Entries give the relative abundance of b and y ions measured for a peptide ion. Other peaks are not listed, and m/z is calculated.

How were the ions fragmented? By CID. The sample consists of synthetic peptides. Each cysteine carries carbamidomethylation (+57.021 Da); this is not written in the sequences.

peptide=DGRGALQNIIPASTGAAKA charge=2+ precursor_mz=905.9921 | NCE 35
289.187/1 <y3>
329.157/1 <b3>
360.224/1 <y4>
386.178/1 <b4>
387.211/1 <y9++>
417.246/1 <y5>
457.215/2 <b5>
463.246/1 <b9++>
500.295/1 <y11++>
518.293/2 <y6>
519.788/1 <b10++>
557.317/2 <y12++>
568.315/1 <b11++>
570.299/2 <b6>
603.833/1 <b12++>
605.325/4 <y7>
621.346/1 <y13++>
647.349/1 <b13++>
676.362/2 <y8>
677.888/1 <y14++>
698.358/5 <b7>
713.407/1 <y15++>
726.384/2 <b15++>
761.902/5 <b16++>
773.415/63 <y9>
797.421/13 <b17++>
812.401/10 <b8>
848.479/93 <y18++>
861.468/8 <b18++>
886.499/9 <y10>
925.485/17 <b9>
999.583/3 <y11>
1038.569/100 <b10>
1113.626/3 <y12>
1135.622/2 <b11>
1206.659/7 <b12>
1241.685/1 <y13>
1293.691/3 <b13>
1354.769/1 <y14>
1394.739/3 <b14>
1425.806/1 <y15>
1451.760/2 <b15>
1482.828/1 <y16>
1522.797/6 <b16>
1593.834/9 <b17>
1721.929/1 <b18>

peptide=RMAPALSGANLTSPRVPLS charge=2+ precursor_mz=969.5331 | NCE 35
288.149/1 <b2>
316.187/4 <y3>
359.186/3 <b3>
415.255/2 <y4>
428.229/35 <b9++>
456.239/2 <b4>
485.250/1 <b10++>
485.290/1 <y9++>
527.276/5 <b5>
541.792/5 <b11++>
571.356/1 <y5>
592.316/2 <b12++>
606.341/2 <y12++>
640.360/10 <b6>
668.409/26 <y6>
684.359/2 <b14++>
706.399/2 <y14++>
727.392/9 <b7>
741.917/5 <y15++>
755.441/21 <y7>
762.409/67 <b15++>
784.413/4 <b8>
790.444/14 <y16++>
811.943/22 <b16++>
855.451/10 <b9>
856.489/16 <y8>
860.470/8 <b17++>
891.483/3 <y18++>
917.012/100 <b18++>
1082.578/13 <b11>
1083.616/15 <y10>
1154.653/5 <y11>
1183.625/18 <b12>
1211.674/14 <y12>
1270.657/35 <b13>
1298.706/16 <y13>
1367.710/3 <b14>
1411.790/6 <y14>
1482.828/6 <y15>
1523.811/1 <b15>
1579.880/17 <y16>
1622.880/1 <b16>
1650.917/14 <y17>
1719.932/1 <b17>
1781.958/10 <y18>

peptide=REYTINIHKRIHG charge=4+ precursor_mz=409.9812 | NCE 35
161.433/1 <y4+++>
204.131/1 <y5+++>
213.098/1 <y2>
225.111/1 <b3++>
249.817/1 <y6+++>
275.635/6 <b4++>
286.151/6 <b2>
287.512/2 <y7+++>
305.693/1 <y5++>
325.526/9 <y8+++>
332.177/1 <b5++>
343.182/1 <b8+++>
363.221/11 <y9+++>
374.222/13 <y6++>
385.880/1 <b9+++>
389.198/1 <b6++>
396.904/6 <y10+++>
430.764/15 <y7++>
437.914/1 <b10+++>
445.740/1 <b7++>
449.214/13 <b3>
451.258/2 <y11+++>
482.283/1 <y4>
487.786/100 <y8++>
494.272/1 <y12+++>
514.270/1 <b8++>
521.295/7 <b12+++>
544.328/26 <y9++>
550.262/35 <b4>
578.317/1 <b9++>
594.852/5 <y10++>
610.378/2 <y5>
656.368/1 <b10++>
663.346/3 <b5>
676.383/1 <y11++>
747.437/1 <y6>
777.389/1 <b6>
890.473/1 <b7>

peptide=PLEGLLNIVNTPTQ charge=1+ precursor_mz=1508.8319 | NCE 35
446.225/1 <y4>
510.292/5 <b5>
560.267/1 <y5>
623.376/10 <b6>
659.336/1 <y6>
737.419/13 <b7>
772.420/1 <y7>
850.503/45 <b8>
886.463/4 <y8>
949.572/39 <b9>
999.547/2 <y9>
1063.615/25 <b10>
1112.631/4 <y10>
1164.662/100 <b11>
1169.652/2 <y11>
1261.715/2 <b12>
1298.695/2 <y12>
1362.763/7 <b13>
1411.779/1 <y13>

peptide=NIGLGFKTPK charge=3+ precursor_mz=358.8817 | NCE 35
122.586/1 <y2++>
147.113/4 <y1>
173.110/1 <y3++>
228.134/12 <b2>
237.158/1 <y4++>
244.166/1 <y2>
285.156/1 <b3>
310.692/1 <y5++>
345.213/2 <y3>
395.745/1 <y7++>
398.240/1 <b4>
416.240/1 <b8++>
424.255/100 <y8++>
455.261/1 <b5>
464.766/1 <b9++>
473.308/2 <y4>
480.797/7 <y9++>
602.330/1 <b6>
620.377/1 <y5>
677.398/1 <y6>
730.425/1 <b7>
790.482/1 <y7>

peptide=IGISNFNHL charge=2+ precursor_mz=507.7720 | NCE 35
171.113/6 <b2>
265.640/1 <y4++>
269.161/4 <y2>
284.197/11 <b3>
322.661/1 <y5++>
366.177/4 <y6++>
371.229/6 <b4>
383.204/20 <y3>
422.719/38 <y7++>
442.225/19 <b8++>
451.230/16 <y8++>
485.272/13 <b5>
530.272/19 <y4>
632.340/2 <b6>
644.315/34 <y5>
731.347/100 <y6>
746.383/1 <b7>
844.431/22 <y7>
883.442/4 <b8>
901.453/33 <y8>

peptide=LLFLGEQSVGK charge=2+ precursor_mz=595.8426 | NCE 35
204.134/8 <y2>
227.175/20 <b2>
259.650/1 <y5++>
303.203/3 <y3>
352.682/1 <y7++>
374.244/39 <b3>
390.235/10 <y4>
409.224/1 <y8++>
482.759/58 <y9++>
487.328/26 <b4>
518.293/7 <y5>
539.301/5 <y10++>
544.349/7 <b5>
647.336/13 <y6>
673.392/5 <b6>
704.357/100 <y7>
801.451/8 <b7>
817.441/41 <y8>
888.483/4 <b8>
964.510/78 <y9>
987.551/15 <b9>
1044.572/5 <b10>
1077.594/2 <y10>

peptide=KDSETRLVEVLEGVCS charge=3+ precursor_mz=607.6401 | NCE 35
244.129/1 <b2>
266.081/20 <y2>
281.129/1 <b5++>
331.161/1 <b3>
359.180/1 <b6++>
365.149/1 <y3>
415.722/1 <b7++>
422.170/3 <y4>
460.204/1 <b4>
465.256/2 <b8++>
529.777/4 <b9++>
551.213/6 <y5>
561.251/1 <b5>
579.312/12 <b10++>
635.854/7 <b11++>
664.297/3 <y6>
681.358/1 <y12++>
700.375/13 <b12++>
717.353/1 <b6>
728.886/18 <b13++>
745.880/1 <y13++>
763.365/1 <y7>
778.420/100 <b14++>
789.396/2 <y14++>
830.437/1 <b7>
846.909/2 <y15++>
858.435/81 <b15++>
892.408/1 <y8>
929.505/1 <b8>
991.477/1 <y9>
1058.548/1 <b9>
1104.561/1 <y10>
1157.616/1 <b10>
1260.662/1 <y11>
1270.700/1 <b11>
1399.743/1 <b12>
1456.764/1 <b13>

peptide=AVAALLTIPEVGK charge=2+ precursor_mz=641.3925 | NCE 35
204.134/8 <y2>
242.150/4 <b3>
303.203/7 <y3>
313.187/8 <b4>
372.219/1 <y7++>
426.271/29 <b5>
428.761/1 <y8++>
432.245/3 <y4>
529.298/100 <y5>
539.355/59 <b6>
556.340/6 <y11++>
743.430/89 <y7>
753.487/32 <b8>
850.540/1 <b9>
856.514/56 <y8>
969.598/14 <y9>
979.582/3 <b10>
1040.635/5 <y10>
1078.651/15 <b11>
1111.672/5 <y11>
1135.672/1 <b12>

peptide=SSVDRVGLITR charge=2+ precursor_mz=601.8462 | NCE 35
175.071/5 <b2>
175.119/5 <y1>
273.138/1 <b5++>
274.140/1 <b3>
276.167/4 <y2>
280.182/1 <y5++>
322.672/1 <b6++>
351.182/1 <b7++>
389.167/5 <b4>
389.251/5 <y3>
407.725/100 <b8++>
407.767/100 <y7++>
464.267/1 <b9++>
465.280/2 <y8++>
502.335/4 <y4>
514.790/5 <b10++>
514.814/5 <y9++>
545.268/10 <b5>
558.330/3 <y10++>
559.356/28 <y5>
644.336/3 <b6>
658.425/23 <y6>
701.358/3 <b7>
814.442/11 <b8>
814.526/11 <y7>
927.526/14 <b9>
929.553/1 <y8>
1028.573/11 <b10>
1028.621/11 <y9>

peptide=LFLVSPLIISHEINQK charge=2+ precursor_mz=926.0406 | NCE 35
261.160/2 <b2>
275.171/1 <y2>
374.244/15 <b3>
389.214/9 <y3>
473.312/4 <b4>
502.298/7 <y4>
541.304/3 <y9++>
560.344/10 <b5>
631.341/13 <y5>
646.372/20 <y11++>
657.397/3 <b6>
675.395/1 <b12++>
689.888/25 <y12++>
739.422/29 <y13++>
768.400/12 <y6>
770.481/7 <b7>
795.964/41 <y14++>
852.988/8 <b15++>
855.432/39 <y7>
869.499/9 <y15++>
883.565/11 <b8>
968.516/42 <y8>
996.649/7 <b9>
1081.600/15 <y9>
1083.681/3 <b10>
1194.684/6 <y10>
1220.740/4 <b11>
1291.737/100 <y11>
1349.783/8 <b12>
1378.769/58 <y12>
1462.867/14 <b13>
1477.837/8 <y13>
1576.910/5 <b14>
1590.921/2 <y14>
1704.968/3 <b15>
1737.990/1 <y15>